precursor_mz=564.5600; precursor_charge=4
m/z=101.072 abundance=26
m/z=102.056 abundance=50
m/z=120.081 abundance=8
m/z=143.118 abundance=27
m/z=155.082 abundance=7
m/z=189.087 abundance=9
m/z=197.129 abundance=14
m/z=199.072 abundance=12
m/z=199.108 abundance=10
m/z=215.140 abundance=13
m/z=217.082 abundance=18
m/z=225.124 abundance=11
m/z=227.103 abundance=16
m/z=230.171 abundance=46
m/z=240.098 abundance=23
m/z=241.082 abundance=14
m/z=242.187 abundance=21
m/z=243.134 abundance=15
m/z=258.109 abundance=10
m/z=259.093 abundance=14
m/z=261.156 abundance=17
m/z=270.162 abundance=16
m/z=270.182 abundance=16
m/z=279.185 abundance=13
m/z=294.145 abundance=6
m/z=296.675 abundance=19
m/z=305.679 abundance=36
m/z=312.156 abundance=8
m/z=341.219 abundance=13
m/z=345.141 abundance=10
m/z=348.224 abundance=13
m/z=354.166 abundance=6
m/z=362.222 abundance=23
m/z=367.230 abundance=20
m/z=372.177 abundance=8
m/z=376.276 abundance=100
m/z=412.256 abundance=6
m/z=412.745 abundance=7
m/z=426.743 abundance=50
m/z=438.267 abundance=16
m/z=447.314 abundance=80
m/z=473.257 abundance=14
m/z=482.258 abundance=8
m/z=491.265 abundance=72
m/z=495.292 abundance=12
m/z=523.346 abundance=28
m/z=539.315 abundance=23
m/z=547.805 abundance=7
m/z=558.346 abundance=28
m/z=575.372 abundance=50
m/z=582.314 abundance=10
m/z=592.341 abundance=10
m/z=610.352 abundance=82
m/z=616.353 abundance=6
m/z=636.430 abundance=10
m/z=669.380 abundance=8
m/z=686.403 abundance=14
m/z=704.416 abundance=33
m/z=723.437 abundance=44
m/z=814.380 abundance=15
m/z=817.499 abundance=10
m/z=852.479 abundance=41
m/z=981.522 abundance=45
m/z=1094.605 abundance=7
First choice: [TMT6plex]-HATALEELSEQLEQAK[TMT6plex]
ID confidence: 0.90
Other possibilities: nothing close
Theoretical neutral mass: 2254.2211 Da
Mass error: -4.5 ppm
Backbone bonds with an ion: 13 of 15
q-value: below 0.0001
Species: Mus musculus
Peak annotations: {"Q immonium": 101.072, "E immonium": 102.056, "int. SE-CO": 189.087, "int. SE-H2O": 199.072, "int. LE-CO": 215.140, "int. SE": 217.082, "int. LE-H2O": 225.124, "cleaved tag": 230.171, "int. EQ-H2O": 240.098, "int. EE-H2O": 241.082, "int. LE": 243.134, "int. EQ": 258.109, "int. EE": 259.093, "b3-H2O 2+": 261.156, "b3 2+": 270.162, "b4-H2O 2+": 296.675, "b4 2+": 305.679, "int. SEQ": 345.141, "int. LEE-H2O": 354.166, "b5 2+": 362.222, "b1": 367.230, "int. LEE": 372.177, "y1": 376.276, "b6 2+": 426.743, "b2": 438.267, "y2": 447.314, "b7-H2O 2+": 482.258, "b7 2+": 491.265, "b3": 539.315, "b8 2+": 547.805, "y3-NH3": 558.346, "y3": 575.372, "b9-H2O 2+": 582.314, "b4-H2O": 592.341, "b4": 610.352, "y4-H2O": 686.403, "y4": 704.416, "b5": 723.437, "y5": 817.499, "b6": 852.479, "b7": 981.522, "b8": 1094.605}

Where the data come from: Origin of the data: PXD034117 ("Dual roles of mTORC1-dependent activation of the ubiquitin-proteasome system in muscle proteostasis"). Sample origin: Mus musculus. The sample: material: skeletal muscle. Cleaved with trypsin. Spectra from Q Exactive HF.